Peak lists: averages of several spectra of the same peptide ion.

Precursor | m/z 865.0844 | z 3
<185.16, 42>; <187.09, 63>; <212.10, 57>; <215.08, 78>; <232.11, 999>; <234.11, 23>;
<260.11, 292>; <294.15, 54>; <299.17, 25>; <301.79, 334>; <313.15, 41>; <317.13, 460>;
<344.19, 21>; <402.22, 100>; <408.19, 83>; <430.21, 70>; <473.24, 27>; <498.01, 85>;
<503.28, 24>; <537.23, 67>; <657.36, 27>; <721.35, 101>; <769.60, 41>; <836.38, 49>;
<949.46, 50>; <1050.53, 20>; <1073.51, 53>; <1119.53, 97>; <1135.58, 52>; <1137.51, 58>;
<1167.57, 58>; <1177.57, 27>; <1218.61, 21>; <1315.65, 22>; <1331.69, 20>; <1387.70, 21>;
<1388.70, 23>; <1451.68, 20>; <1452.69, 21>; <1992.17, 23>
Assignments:
m/z 294.15: y2 +M(ox)K
m/z 408.19: y3 +N
m/z 537.23: y4 +E
m/z 721.35: y6 +AI
m/z 836.38: y7 +D
m/z 949.46: y8 +I
m/z 1177.57: y10 +DI
m/z 1451.68: y12 +HH
m/z 1167.57: y20^2+
m/z 260.11: b2 +C(cam)V
m/z 317.13: b3 +G
m/z 430.21: b4 +I
m/z 344.19: y3-CH4SO
m/z 473.24: y4-CH4SO
m/z 657.36: y6-CH4SO
m/z 1387.70: y12-CH4SO
m/z 1073.51: y18-H2O^2+
m/z 1135.58: y20-CH4SO^2+
m/z 232.11: a2
m/z 402.22: a4
m/z 299.17: int. GIQ
m/z 1388.70: y12-CH4SO iso1
m/z 1452.69: y12 iso1
Best candidate: C(cam)VGIQN(deam)EQLVHHDIIDAIENM(ox)K
Chance of being right: 98%
PTMs: carbamidomethylation on C1, deamidation on N6 and oxidation on M21
Theoretical neutral mass: 2592.2312 Da
Backbone bonds with an ion: 11 of 21
Order not fixed by the main ion series: C1-V2, Q5-V10, D13-I14, A17-I18, M21-K22

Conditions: This sample is of Escherichia coli origin. Ion dissociation was performed by HCD.